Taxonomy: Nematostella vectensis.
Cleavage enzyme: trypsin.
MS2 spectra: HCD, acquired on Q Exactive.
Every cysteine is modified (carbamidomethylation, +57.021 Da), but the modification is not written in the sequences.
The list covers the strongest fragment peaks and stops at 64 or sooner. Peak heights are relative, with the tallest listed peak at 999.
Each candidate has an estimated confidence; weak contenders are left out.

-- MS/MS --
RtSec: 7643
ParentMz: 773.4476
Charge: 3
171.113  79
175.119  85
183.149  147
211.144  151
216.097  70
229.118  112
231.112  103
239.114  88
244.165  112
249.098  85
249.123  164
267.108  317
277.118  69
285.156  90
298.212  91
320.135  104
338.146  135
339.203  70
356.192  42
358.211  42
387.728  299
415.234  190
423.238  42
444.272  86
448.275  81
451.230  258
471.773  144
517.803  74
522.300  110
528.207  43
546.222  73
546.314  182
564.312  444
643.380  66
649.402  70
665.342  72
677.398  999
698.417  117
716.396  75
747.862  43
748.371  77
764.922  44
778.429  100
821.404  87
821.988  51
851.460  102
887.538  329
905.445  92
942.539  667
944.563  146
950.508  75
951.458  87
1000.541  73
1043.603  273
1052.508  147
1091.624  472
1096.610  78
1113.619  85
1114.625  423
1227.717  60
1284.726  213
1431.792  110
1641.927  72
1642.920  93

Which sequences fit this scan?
{"HEAIILPLFGIATPFHISTIK": "99%"}

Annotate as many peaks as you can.
171.113 (int. GI) | 183.149 (int. LP-CO) | 211.144 (int. LP) | 239.114 (a2) | 249.098 (b2-H2O) | 267.108 (b2) | 298.212 (int. AII) | 320.135 (b3-H2O) | 338.146 (b3) | 339.203 (b6(2+)) | 358.211 (int. PLF) | 387.728 (b7(2+)) | 415.234 (int. PLFG) | 444.272 (b8(2+)) | 448.275 (y4) | 451.230 (b4) | 471.773 (y8(2+)) | 517.803 (b9(2+)) | 522.300 (y9(2+)) | 546.314 (b10(2+)) | 564.312 (b5) | 649.402 (a6) | 677.398 (b6) | 698.417 (y6) | 716.396 (y13(2+)) | 887.538 (b8) | 942.539 (y8) | 1091.624 (b10) | 1096.610 (y10-H2O) | 1114.625 (y10) | 1227.717 (y11) | 1284.726 (y12) | 1431.792 (y13) | 1641.927 (y15) | 1642.920 (y15 iso1)